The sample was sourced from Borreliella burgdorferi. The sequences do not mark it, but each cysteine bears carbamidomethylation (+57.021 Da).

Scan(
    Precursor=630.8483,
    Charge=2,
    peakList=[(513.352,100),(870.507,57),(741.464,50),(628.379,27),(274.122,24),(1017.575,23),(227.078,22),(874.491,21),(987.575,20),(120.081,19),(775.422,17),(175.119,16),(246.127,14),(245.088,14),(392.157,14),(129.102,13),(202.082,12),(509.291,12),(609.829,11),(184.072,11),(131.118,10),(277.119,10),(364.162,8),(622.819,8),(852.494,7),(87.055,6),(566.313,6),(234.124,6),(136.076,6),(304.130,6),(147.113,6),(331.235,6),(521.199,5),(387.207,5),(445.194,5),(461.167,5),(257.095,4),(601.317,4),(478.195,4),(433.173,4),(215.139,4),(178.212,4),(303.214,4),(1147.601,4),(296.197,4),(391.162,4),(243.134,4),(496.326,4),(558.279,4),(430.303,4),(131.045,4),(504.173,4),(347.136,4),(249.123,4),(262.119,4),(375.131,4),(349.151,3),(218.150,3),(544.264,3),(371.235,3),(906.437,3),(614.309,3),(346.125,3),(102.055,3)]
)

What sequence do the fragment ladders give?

Precursor neutral mass is 1259.682 Da (m/z 630.8483, charge state 2+).

y ions: C-terminus first, starting mass water plus a proton (19.018):
y1 147.113: +128.095 = K
y2 218.150: +71.037 = A
y3 331.235: +113.085 = L/I
y4 430.303: +99.068 = V
y 775.422: +345.119 = residues not identified by this step
y 874.491: +99.069 = V
y 987.575: +113.084 = L/I
y 1147.601: +160.026 = C(+57.02)
Step from the final y ion to the whole peptide (MH+): 113.09 = L/I

b series, read from the N-terminus, starting from a proton (1.007):
b2 274.122: +273.115 = maybe C(+57.02) + L/I, or S + W; order not shown
b3 387.207: +113.085 = L/I

Result: LCLV[345.119]VLAK, incomplete where a mass is shown. I and L are not distinguished.

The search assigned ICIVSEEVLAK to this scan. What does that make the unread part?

The gap of 345.119 is SEE, calculated 345.117.
Whole peptide: calculated 1259.680 Da, measured 1259.682.

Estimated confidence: near certain, 99%
Marked peaks: [(147.113, "y1"), (218.150, "y2"), (331.235, "y3"), (430.303, "y4"), (775.422, "y7"), (874.491, "y8"), (987.575, "y9"), (1147.601, "y10"), (274.122, "b2"), (387.207, "b3"), (129.102, "y1-H2O"), (246.127, "a2"), (102.055, "E immonium")]